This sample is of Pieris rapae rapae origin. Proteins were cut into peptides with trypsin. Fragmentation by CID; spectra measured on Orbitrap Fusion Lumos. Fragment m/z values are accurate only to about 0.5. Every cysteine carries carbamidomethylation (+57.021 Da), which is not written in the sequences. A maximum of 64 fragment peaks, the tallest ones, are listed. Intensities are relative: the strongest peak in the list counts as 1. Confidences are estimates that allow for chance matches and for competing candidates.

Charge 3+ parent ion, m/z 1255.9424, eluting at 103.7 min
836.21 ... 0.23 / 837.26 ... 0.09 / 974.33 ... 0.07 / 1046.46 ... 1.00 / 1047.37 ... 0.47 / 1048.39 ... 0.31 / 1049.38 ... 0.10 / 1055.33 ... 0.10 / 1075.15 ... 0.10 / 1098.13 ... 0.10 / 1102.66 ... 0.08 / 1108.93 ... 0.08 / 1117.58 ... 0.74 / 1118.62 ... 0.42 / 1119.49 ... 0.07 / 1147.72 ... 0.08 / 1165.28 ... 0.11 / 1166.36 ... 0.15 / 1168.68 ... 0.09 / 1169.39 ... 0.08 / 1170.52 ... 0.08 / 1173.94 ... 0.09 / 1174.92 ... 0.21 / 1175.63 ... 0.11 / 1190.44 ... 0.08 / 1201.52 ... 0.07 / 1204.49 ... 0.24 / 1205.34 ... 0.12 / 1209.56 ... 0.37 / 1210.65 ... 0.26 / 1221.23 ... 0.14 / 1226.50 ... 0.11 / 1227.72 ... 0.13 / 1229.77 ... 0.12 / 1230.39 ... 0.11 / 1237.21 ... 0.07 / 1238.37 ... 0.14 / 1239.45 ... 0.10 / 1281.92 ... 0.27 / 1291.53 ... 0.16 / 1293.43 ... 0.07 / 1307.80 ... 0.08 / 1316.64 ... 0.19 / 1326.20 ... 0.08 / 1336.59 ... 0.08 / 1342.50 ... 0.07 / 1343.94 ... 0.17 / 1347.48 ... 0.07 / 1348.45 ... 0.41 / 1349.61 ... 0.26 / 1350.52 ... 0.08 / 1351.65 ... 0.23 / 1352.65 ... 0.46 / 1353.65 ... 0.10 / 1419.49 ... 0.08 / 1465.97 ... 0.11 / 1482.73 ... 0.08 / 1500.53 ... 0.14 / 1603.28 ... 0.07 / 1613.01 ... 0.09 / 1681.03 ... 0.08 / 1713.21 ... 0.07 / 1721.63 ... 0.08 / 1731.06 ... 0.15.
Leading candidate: ESVYGSSYTVQNLATEYDLLLAGSSAPINTQSVCK
Match confidence: highly likely
Modifications: only the fixed ones; Formula: C163H257N41O59S; Precursor mass error: -1.0 ppm; Matched intensity: 52%; Bonds covered: 12 of 34; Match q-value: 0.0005; From protein: Uncharacterized protein (PIBRA_LOCUS13694, A0A9P0TXQ8); Protein positions: 392-426; Neutral mass: 3764.805 Da
Peak labels:
836.21,y7
1046.46,y9
1204.49,y11
1291.53,y12
1348.45,y13
1419.49,y14
1169.39,y22(2+)
1226.50,y23(2+)
1347.48,y25(2+)
974.33,b9
1201.52,b11
1173.94,b21(2+)
1209.56,b22(2+)
1238.37,b23(2+)
1281.92,b24(2+)
1465.97,b28(2+)
1681.03,b32(2+)
1055.33,b10-H2O
1351.65,b26-H2O(2+)
1117.58,y10 or b20(2+)
837.26,y7 M+1
1047.37,y9 M+1
1205.34,y11 M+1
1349.61,y13 M+1